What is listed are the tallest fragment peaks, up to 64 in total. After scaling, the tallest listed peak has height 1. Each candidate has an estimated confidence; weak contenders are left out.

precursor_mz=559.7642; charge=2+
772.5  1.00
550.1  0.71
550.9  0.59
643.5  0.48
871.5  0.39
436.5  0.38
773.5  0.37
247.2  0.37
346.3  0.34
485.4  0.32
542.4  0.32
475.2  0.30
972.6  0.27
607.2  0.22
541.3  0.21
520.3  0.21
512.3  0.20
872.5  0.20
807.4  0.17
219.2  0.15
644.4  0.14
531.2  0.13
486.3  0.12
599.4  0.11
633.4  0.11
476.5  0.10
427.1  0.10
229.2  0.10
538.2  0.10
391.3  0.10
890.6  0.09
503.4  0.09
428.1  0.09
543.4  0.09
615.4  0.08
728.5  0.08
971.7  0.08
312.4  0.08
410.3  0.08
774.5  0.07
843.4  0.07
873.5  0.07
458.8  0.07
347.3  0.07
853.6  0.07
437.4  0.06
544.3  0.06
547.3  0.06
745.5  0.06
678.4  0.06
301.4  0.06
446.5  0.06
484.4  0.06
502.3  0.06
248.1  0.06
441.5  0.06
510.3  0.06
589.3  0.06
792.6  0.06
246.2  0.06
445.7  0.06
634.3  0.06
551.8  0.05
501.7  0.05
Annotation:
391.3	y3 +DEQ
520.3	y4 +E
607.2	y5 +S
678.4	y6 +A
807.4	y7 +E
512.3	b5
599.4	b6 +S
728.5	b7 +E
843.4	b8 +D
972.6	b9 +E
589.3	y5-H2O
484.4	a5
Top hit: IVVEASEDEQ (99%)
Mods: none
Share of listed intensity explained: 15%
Cleavages seen: 7 of 9
Measured neutral mass: 1117.514 Da
Order taken from the database: I1-V3

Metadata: Species listed for the study: Bathymodiolus thermophilus and Bathymodiolus azoricus. Recorded for this sample: material: gill tissue. Protease for the digest: trypsin. Fragments were measured at unit resolution, so match them within 0.5 m/z.